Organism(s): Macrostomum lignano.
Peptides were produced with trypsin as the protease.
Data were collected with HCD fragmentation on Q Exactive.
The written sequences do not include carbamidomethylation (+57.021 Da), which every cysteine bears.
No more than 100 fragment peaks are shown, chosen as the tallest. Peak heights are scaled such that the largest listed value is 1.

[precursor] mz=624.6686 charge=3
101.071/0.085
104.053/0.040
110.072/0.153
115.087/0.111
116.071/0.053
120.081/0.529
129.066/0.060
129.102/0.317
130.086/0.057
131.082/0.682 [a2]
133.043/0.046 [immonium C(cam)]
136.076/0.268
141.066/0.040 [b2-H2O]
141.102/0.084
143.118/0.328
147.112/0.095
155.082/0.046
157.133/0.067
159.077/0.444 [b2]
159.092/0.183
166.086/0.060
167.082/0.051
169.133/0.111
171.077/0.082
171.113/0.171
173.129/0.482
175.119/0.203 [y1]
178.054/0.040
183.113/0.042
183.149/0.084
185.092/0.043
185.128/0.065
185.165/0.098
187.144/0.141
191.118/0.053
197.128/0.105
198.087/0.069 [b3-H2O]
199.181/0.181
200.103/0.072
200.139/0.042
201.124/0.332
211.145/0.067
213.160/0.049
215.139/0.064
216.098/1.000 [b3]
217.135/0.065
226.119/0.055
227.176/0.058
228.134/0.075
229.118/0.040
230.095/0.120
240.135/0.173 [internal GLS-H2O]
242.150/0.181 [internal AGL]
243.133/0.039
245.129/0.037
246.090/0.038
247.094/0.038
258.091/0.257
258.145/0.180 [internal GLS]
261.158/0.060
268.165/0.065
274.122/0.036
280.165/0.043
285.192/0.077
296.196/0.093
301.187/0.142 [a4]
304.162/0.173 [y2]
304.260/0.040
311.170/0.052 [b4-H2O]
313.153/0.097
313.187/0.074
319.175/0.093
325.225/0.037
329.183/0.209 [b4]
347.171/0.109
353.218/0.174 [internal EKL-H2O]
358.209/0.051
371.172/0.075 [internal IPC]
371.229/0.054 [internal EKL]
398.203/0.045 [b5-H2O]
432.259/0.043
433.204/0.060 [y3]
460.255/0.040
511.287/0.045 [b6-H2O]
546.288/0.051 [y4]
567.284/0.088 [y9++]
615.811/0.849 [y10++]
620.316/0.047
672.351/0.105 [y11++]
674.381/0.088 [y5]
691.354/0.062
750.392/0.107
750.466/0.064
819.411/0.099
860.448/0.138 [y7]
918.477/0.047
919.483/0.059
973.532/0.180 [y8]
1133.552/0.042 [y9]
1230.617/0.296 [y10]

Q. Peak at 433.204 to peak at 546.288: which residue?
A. Observed 113.084, residue mass 113.084, matched to leucine or isoleucine (L/I).

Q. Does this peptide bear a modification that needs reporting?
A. Negative.

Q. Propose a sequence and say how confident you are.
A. {"SAGLSLIPCIGEKLEER": "99%"}

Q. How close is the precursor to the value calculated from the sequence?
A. The m/z should be 624.6680 in theory, so the error is +0.9 ppm.

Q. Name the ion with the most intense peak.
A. m/z 216.098 corresponds to b3, i.e. the first 3 residues (SAG), charge 1+.

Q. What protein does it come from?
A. Triosephosphate isomerase (A0A1I8GTQ0), residues 126 to 142 (other genes whose proteins hold it: 2).

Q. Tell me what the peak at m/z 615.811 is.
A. The identity of the m/z 615.811 peak is y10++: the last 10 residues (PCIGEKLEER), charge 2+.